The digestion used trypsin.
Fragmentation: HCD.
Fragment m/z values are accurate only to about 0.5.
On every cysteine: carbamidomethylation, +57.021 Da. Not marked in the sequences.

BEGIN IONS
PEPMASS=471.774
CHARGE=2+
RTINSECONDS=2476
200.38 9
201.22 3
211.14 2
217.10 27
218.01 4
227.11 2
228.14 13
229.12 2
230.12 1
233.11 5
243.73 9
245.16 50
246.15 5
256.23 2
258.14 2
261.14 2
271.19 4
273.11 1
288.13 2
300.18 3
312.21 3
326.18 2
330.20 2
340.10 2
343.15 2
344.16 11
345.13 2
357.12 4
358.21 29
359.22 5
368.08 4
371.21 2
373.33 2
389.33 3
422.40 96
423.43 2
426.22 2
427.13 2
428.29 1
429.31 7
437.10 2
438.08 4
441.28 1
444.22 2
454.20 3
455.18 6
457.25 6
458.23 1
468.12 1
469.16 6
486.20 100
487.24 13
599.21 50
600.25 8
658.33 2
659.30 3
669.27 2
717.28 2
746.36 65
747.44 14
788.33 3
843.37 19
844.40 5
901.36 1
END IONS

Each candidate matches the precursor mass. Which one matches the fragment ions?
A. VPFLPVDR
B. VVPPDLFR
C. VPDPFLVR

Choice A (VPFLPVDR). Matched ions (b and y): 11 for A, 2 for B and 6 for C.

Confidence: 99%
Identified fragments: y4 = 486.20, y4 2+ = 243.73, y5 = 599.21, y5 2+ = 300.18, y6 = 746.36, y7 = 843.37, y7 2+ = 422.40, b3 = 344.16, b4 = 457.25, y4-NH3 = 469.16, b3-H2O = 326.18, a4 = 429.31, b4 isotope = 458.23, y4 isotope = 487.24, y5 isotope = 600.25, y6 isotope = 747.44, y7 isotope = 844.40